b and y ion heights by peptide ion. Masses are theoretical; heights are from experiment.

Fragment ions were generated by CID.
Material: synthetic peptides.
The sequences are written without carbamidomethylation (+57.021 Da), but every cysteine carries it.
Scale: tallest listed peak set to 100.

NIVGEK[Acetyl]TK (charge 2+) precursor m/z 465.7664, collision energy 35
228.134/35 <b2>, 327.203/21 <b3>, 352.203/3 <y6^2>, 384.224/1 <b4>,
408.745/2 <y7^2>, 418.266/2 <y3>, 547.309/2 <y4>, 604.330/41 <y5>,
703.398/100 <y6>, 784.420/1 <b7>

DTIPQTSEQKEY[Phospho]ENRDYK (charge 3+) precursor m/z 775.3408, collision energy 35
310.176/6 <y2>, 743.357/2 <b7>, 834.849/2 <y12^2>, 885.373/4 <y13^2>,
949.402/14 <y14^2>, 950.410/3 <b15^2>, 997.928/100 <y15^2>, 1000.458/2 <b9>,
1007.923/27 <b16^2>, 1054.470/2 <y16^2>

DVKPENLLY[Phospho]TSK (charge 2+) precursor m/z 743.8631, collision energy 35
335.193/2 <y3>, 343.198/2 <b3>, 569.293/2 <b5>, 572.768/6 <y9^2>,
578.222/7 <y4>, 636.815/35 <y10^2>, 686.350/49 <y11^2>, 691.306/6 <y5>,
804.390/2 <y6>, 909.504/3 <b8>, 918.433/5 <y7>, 1047.476/2 <y8>,
1144.529/100 <y9>, 1152.534/2 <b9>, 1253.581/1 <b10>, 1340.613/2 <b11>

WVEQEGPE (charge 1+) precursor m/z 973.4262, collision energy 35
286.155/2 <b2>, 302.135/3 <y3>, 415.198/8 <b3>, 431.177/9 <y4>,
543.256/27 <b4>, 559.236/21 <y5>, 672.299/100 <b5>, 688.278/38 <y6>,
729.320/87 <b6>, 787.347/3 <y7>, 826.373/85 <b7>

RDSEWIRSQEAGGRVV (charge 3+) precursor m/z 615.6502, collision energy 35
272.135/16 <b2>, 472.241/32 <b7^2>, 487.299/20 <y5>, 488.210/36 <b4>,
515.757/8 <b8^2>, 529.789/8 <y10^2>, 558.336/48 <y6>, 579.786/12 <b9^2>,
586.331/8 <y11^2>, 644.307/52 <b10^2>, 674.289/24 <b5>, 679.370/88 <y12^2>,
687.378/16 <y7>, 708.337/12 <b12^2>, 736.847/24 <b13^2>, 743.892/8 <y13^2>,
787.373/100 <b6>, 815.437/20 <y8>, 844.921/40 <y15^2>, 902.469/24 <y9>

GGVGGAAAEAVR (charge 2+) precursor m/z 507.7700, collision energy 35
175.119/12 <y1>, 214.119/16 <b3>, 271.140/13 <b4>, 274.187/23 <y2>,
308.674/1 <y6^2>, 328.162/10 <b5>, 344.193/3 <y7^2>, 345.224/22 <y3>,
372.704/10 <y8^2>, 399.199/51 <b6>, 401.214/60 <y9^2>, 450.749/28 <y10^2>,
470.236/33 <b7>, 474.267/40 <y4>, 479.259/21 <y11^2>, 541.273/16 <b8>,
545.304/73 <y5>, 616.341/100 <y6>, 670.315/11 <b9>, 687.378/22 <y7>,
741.353/21 <b10>, 744.400/52 <y8>, 801.421/92 <y9>, 840.421/29 <b11>,
900.490/1 <y10>

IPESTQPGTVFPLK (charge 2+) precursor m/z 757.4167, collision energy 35
340.187/8 <b3>, 357.250/17 <y3>, 427.219/4 <b4>, 429.758/1 <y8^2>,
493.787/2 <y9^2>, 504.318/15 <y4>, 528.266/4 <b5>, 544.311/2 <y10^2>,
587.827/6 <y11^2>, 603.386/7 <y5>, 652.348/3 <y12^2>, 656.325/32 <b6>,
700.875/100 <y13^2>, 704.434/4 <y6>, 810.399/4 <b8>, 858.508/89 <y8>,
911.447/4 <b9>, 986.567/11 <y9>, 1010.515/9 <b10>, 1087.615/11 <y10>,
1157.584/18 <b11>, 1174.647/13 <y11>, 1254.636/3 <b12>, 1303.689/10 <y12>,
1367.721/4 <b13>, 1400.742/2 <y13>

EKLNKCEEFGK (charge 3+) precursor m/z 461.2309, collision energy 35
147.113/2 <y1>, 186.118/2 <b3^2>, 204.134/6 <y2>, 240.626/2 <y4^2>,
243.140/2 <b4^2>, 258.145/3 <b2>, 305.148/3 <y5^2>, 307.187/5 <b5^2>,
351.203/15 <y3>, 371.229/3 <b3>, 385.163/21 <y6^2>, 387.202/3 <b6^2>,
449.210/100 <y7^2>, 451.724/6 <b7^2>, 480.245/17 <y4>, 485.272/1 <b4>,
506.232/12 <y8^2>, 516.245/3 <b8^2>, 562.774/14 <y9^2>, 589.779/2 <b9^2>,
609.288/26 <y5>, 613.367/4 <b5>, 618.290/7 <b10^2>, 626.821/20 <y10^2>,
769.319/15 <y6>

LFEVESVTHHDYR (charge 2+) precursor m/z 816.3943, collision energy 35
261.160/4 <b2>, 338.182/77 <y2>, 390.202/7 <b3>, 453.209/8 <y3>,
489.271/3 <b4>, 507.741/2 <y8^2>, 572.263/3 <y9^2>, 590.268/25 <y4>,
618.313/3 <b5>, 621.797/13 <y10^2>, 686.318/11 <y11^2>, 705.345/2 <b6>,
727.327/77 <y5>, 729.338/1 <b12^2>, 759.852/5 <y12^2>, 804.414/1 <b7>,
828.375/39 <y6>, 905.461/6 <b8>, 927.443/12 <y7>, 1014.475/38 <y8>,
1042.520/9 <b9>, 1143.518/25 <y9>, 1179.579/10 <b10>, 1242.586/7 <y10>,
1294.606/100 <b11>, 1371.629/5 <y11>, 1457.670/4 <b12>